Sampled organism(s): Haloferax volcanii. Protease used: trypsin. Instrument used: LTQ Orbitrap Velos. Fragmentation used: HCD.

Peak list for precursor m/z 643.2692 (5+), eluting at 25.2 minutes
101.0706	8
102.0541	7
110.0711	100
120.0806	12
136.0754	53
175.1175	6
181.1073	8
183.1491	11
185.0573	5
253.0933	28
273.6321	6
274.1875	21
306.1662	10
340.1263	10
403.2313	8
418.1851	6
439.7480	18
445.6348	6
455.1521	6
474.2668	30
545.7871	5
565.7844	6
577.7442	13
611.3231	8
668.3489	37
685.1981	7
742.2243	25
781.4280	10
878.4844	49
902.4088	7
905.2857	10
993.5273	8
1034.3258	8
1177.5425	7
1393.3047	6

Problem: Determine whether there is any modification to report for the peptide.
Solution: Reportable modification: yes; oxidation on M10.

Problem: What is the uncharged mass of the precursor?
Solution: By the relation M = (m/z − 1.00728) × 5, M is 3211.310 Da.

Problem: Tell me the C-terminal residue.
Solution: Arginine, symbol R.

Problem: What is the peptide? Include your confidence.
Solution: SDHDDDGYEM(+15.99)PDREEFQHDPLGHAEVR - near certain

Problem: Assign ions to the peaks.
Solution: 101.0706 = Q immonium, 102.0541 = E immonium, 110.0711 = H immonium, 120.0806 = F immonium, 136.0754 = Y immonium, 175.1175 = y1, 185.0573 = b2-H2O, 253.0933 = int(DH), 274.1875 = y2, 306.1662 = y5 2+, 340.1263 = b3, 403.2313 = y3, 439.7480 = y8 2+, 455.1521 = b4, 474.2668 = y4, 565.7844 = y10 2+, 611.3231 = y5, 668.3489 = y6, 685.1981 = b6, 742.2243 = b7, 781.4280 = y7, 878.4844 = y8, 905.2857 = b8, 993.5273 = y9, 1034.3258 = b9

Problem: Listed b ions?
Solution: b3, b4, b6, b7, b8 and b9.

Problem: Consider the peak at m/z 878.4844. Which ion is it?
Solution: The peak at m/z 878.4844 belongs to y8, i.e. the last 8 residues (PLGHAEVR), charge 1+.